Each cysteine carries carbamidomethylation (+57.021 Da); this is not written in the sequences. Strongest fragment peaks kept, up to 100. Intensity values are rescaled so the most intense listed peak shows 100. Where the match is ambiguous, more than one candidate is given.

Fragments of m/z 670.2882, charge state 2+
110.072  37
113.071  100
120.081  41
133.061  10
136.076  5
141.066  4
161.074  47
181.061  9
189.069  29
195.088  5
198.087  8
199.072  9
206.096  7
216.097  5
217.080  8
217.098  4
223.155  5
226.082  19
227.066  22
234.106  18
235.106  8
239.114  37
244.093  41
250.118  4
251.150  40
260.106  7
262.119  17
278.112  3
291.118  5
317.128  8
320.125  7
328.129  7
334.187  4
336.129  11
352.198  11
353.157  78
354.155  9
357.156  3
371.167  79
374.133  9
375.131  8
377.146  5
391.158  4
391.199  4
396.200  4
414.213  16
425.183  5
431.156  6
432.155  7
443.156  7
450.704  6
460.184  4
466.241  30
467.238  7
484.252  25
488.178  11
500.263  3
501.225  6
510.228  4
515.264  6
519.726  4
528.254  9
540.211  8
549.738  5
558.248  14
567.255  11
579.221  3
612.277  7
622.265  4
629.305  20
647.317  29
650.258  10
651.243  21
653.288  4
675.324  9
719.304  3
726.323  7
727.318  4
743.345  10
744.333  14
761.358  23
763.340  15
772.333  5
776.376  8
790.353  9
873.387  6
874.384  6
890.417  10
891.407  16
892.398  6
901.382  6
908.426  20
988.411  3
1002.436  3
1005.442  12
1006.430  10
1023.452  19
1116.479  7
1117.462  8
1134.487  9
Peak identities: 133.061: y1+ +N, 234.106: y2+ +T, 371.167: y3+ +H, 484.252: y4+ +L, 647.317: y5+ +Y, 761.358: y6+ +N, 908.426: y7+ +F, 1023.452: y8+ +D, 189.069: b2+ +GM, 317.128: b3+ +Q, 432.155: b4+ +D, 579.221: b5+ +F, 216.097: y2-H2O+, 217.080: y2-NH3+, 353.157: y3-H2O+, 466.241: y4-H2O+, 629.305: y5-H2O+, 743.345: y6-H2O+, 744.333: y6-NH3+, 890.417: y7-H2O+, 891.407: y7-NH3+, 1005.442: y8-H2O+, 1006.430: y8-NH3+, 1134.487: y9-NH3+, 567.255: y9-H2O++, 161.074: a2+, 223.155: LH-CO internal, 239.114: HT internal, 244.093: QD internal, 250.118: NY-CO internal, 251.150: LH internal, 260.106: MQ internal, 262.119: FN internal, 278.112: NY internal, 334.187: LHT-H2O internal, 352.198: LHT internal, 375.131: MQD internal, 377.146: DFN internal, 391.199: NYL internal, 414.213: YLH internal, 425.183: FNY internal, 515.264: YLHT internal, 528.254: NYLH internal, 540.211: DFNY internal, 110.072: imm(H), 120.081: imm(F), 136.076: imm(Y)
Candidates, best first:
  GMQDFNYLHTN (99%)
Modified residues: none
Molecular formula: C58H82N16O19S
Calculated mass: 1338.5663 Da
Mass error: -3.3 ppm
Intensity explained: 64%
Protein match: Carboxypeptidase N catalytic chain (CPN1, P15169)
Residues: 291-301
Species: Homo sapiens
Observed mass: 1338.562 Da

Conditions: Sample organism: Homo sapiens. Dissociation method: HCD.